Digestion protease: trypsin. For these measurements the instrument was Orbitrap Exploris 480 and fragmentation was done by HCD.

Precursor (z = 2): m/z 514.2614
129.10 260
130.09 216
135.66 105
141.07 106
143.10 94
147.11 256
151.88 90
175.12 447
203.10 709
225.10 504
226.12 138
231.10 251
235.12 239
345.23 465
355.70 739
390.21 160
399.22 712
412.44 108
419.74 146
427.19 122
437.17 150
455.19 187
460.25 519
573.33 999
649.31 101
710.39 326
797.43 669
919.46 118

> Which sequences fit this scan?
TESHIDAVR (prob. 99%)

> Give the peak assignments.
175.12 = y1; 203.10 = a2; 225.10 = internal SH; 231.10 = b2; 345.23 = y3; 355.70 = y6^2+; 390.21 = y7-H2O^2+; 399.22 = y7^2+; 427.19 = a4; 437.17 = b4-H2O; 455.19 = b4; 460.25 = y4; 573.33 = y5; 710.39 = y6; 797.43 = y7

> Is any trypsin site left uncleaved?
There are none.